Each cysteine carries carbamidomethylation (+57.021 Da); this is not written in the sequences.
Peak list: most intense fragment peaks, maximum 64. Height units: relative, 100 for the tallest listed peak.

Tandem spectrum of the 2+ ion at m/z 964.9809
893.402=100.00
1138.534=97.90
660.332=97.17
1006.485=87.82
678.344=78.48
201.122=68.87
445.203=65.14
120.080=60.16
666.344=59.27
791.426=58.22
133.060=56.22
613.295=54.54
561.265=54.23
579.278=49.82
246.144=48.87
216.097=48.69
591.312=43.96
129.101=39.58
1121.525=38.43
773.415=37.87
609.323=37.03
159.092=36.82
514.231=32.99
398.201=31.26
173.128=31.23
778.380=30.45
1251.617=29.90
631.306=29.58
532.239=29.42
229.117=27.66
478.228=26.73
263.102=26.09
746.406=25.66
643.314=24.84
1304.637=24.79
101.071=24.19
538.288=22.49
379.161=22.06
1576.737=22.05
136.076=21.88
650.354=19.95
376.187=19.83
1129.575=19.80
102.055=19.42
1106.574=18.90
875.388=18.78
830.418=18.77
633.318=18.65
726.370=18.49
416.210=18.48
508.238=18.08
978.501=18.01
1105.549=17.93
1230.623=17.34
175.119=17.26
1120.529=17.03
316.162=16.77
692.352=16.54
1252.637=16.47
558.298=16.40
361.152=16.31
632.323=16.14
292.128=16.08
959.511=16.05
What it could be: {"SLSQYVLPAFESVFDLN": 0.90}
Mods: none | Molecular formula: C90H133N19O28 | Share of listed intensity explained: 59% | Observed mass: 1927.947 Da | Order taken from the database: S1-L2, S3-Q4, P8-A9, E11-V13, F14-D15
Marked peaks: 101.071 is imm. Q | 102.055 is imm. E | 120.080 is imm. F | 133.060 is y1 | 136.076 is imm. Y | 173.128 is a2 | 201.122 is b2 | 216.097 is internal SQ | 229.117 is y2-NH3 | 246.144 is y2 | 263.102 is internal FD | 292.128 is internal QY | 316.162 is internal PAF | 376.187 is internal FDL | 379.161 is internal SQY | 398.201 is b4-H2O | 416.210 is b4 | 445.203 is internal PAFE | 478.228 is internal SQYV | 508.238 is y4 | 532.239 is internal PAFES | 561.265 is b5-H2O | 579.278 is b5 | 631.306 is internal PAFESV | 660.332 is b6-H2O | 678.344 is b6 | 773.415 is b7-H2O | 791.426 is b7 | 959.511 is b9 | 1106.574 is b10 | 1120.529 is y10-H2O | 1138.534 is y10 | 1251.617 is y11 | 1304.637 is b12-H2O

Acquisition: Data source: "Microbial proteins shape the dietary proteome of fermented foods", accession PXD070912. Sample details: material: tempeh; extract: SDS lysate, S-Trap tryptic peptides. Proteolysis: trypsin. Data were collected with HCD fragmentation on Orbitrap Exploris 480.